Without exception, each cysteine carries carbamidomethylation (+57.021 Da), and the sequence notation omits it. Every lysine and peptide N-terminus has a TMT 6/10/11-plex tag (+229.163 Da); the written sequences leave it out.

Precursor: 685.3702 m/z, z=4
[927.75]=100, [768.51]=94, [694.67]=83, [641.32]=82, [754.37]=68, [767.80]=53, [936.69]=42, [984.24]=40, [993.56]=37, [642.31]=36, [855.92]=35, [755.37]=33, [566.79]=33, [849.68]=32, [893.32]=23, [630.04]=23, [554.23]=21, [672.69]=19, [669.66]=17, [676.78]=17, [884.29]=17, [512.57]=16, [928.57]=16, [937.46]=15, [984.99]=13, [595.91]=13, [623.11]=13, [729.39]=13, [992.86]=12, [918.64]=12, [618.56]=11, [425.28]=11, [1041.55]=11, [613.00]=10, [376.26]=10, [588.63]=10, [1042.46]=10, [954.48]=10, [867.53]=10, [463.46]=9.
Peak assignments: 425.28 (y3+ +IHR) | 554.23 (y4+ +E) | 641.32 (y5+ +S) | 754.37 (y6+ +I) | 867.53 (y7+ +L) | 954.48 (y8+ +S) | 1041.55 (y9+ +S) | 676.78 (y11++ +FY) | 630.04 (b7++) | 694.67 (b8++ +E) | 767.80 (b9++ +F) | 849.68 (b10++ +Y) | 893.32 (b11++ +S) | 936.69 (b12++ +S) | 992.86 (b13++ +L) | 642.31 (y5+ M+1) | 755.37 (y6+ M+1)
Call: YKPPNAEEFYSSLISEIHR
Match confidence: confident, 99%
Modified residues: only the fixed ones
Chemical formula: C120[13C]8H194N28[15N]2O36
Error: +1.3 ppm
Intensity explained: 50%
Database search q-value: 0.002
Protein match: FAST kinase domain-containing protein 5, mitochondrial (FASTKD5, Q7L8L6)
Measured neutral mass: 2737.452 Da

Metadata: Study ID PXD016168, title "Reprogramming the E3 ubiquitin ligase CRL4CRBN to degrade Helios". The material is from Homo sapiens. The proteins underwent trypsin digestion. Instrument used: Orbitrap Fusion Lumos. Fragmentation used: CID. Expect fragment mass errors of up to 0.5 m/z.